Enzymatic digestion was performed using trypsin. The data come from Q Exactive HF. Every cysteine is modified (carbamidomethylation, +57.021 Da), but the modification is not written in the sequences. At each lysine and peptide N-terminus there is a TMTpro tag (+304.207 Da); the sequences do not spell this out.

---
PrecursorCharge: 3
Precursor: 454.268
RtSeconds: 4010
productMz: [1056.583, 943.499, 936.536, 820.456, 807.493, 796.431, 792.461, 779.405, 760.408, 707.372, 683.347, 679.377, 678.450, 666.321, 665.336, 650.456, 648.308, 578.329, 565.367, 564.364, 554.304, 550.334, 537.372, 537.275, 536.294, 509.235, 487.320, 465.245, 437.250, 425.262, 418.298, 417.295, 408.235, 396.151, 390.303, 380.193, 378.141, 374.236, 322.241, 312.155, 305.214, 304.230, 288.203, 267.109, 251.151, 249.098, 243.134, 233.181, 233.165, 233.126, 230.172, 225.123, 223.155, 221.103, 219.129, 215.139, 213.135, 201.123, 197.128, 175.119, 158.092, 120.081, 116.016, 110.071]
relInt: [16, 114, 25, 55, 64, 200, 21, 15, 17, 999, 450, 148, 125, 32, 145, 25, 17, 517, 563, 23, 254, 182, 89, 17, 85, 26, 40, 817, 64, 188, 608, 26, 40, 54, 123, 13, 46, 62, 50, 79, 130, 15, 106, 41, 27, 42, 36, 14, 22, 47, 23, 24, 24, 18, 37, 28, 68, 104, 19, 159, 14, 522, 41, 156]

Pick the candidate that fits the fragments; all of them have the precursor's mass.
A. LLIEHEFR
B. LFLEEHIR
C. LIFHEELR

The answer is LFLEEHIR, option B.

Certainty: 0.99
Interpreted peaks: {"175.119": "y_1", "288.203": "y_2", "425.262": "y_3", "213.135": "y_3++", "554.304": "y_4", "683.347": "y_5", "796.431": "y_6", "943.499": "y_7", "418.298": "b_1", "565.367": "b_2", "678.450": "b_3", "807.493": "b_4", "936.536": "b_5", "158.092": "y_1-NH3", "408.235": "y_3-NH3", "536.294": "y_4-H2O", "537.275": "y_4-NH3", "665.336": "y_5-H2O", "666.321": "y_5-NH3", "779.405": "y_6-NH3", "390.303": "a_1", "537.372": "a_2", "650.456": "a_3", "215.139": "int LE-CO", "223.155": "int HI-CO", "225.123": "int LE-H2O", "243.134": "int LE", "249.098": "int EH-H2O", "251.151": "int HI", "267.109": "int EH", "378.141": "int EEH-H2O", "380.193": "int EHI", "396.151": "int EEH", "509.235": "int LEEH", "110.071": "immonium H", "120.081": "immonium F", "305.214": "tag ion"}